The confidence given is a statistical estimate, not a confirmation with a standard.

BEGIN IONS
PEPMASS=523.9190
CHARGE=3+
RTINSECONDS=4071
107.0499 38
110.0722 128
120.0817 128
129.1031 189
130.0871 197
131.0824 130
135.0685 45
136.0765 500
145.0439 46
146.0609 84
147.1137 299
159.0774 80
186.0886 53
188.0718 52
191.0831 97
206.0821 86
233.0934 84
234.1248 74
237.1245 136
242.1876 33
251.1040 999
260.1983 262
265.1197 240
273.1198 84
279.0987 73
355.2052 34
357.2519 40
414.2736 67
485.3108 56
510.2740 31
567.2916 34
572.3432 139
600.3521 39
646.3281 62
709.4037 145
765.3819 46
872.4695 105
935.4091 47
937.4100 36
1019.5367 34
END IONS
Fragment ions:
- 147.1137: y1 +K
- 260.1983: y2 +L
- 357.2519: y3 +P
- 414.2736: y4 +G
- 485.3108: y5 +A
- 572.3432: y6 +S
- 709.4037: y7 +H
- 355.2052: y7^2
- 872.4695: y8 +Y
- 1019.5367: y9 +F
- 510.2740: y9^2
- 567.2916: y10^2 +N
- 646.3281: y12^2 +SA
- 279.0987: b2 +DY
- 129.1031: y1-H2O
- 130.0871: y1-NH3
- 242.1876: y2-H2O
- 251.1040: a2
- 131.0824: int SA-CO
- 159.0774: int SA
- 186.0886: int AN
- 273.1198: int SAN
- 110.0722: Imm-H
- 120.0817: Imm-F
- 136.0765: Imm-Y
Likeliest peptide: DYSANFYHSAGPLK (near certain)
PTMs: none; Precursor mass error: +5.9 ppm

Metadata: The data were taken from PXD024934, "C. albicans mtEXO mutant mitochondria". The sample was obtained from Candida albicans. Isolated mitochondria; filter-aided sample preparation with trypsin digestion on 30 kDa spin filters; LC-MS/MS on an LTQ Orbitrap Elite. The sample: material: isolated mitochondria; extract: FASP trypsin digest. The proteins had been digested by trypsin. Spectra were acquired by HCD fragmentation; the instrument was LTQ Orbitrap Elite.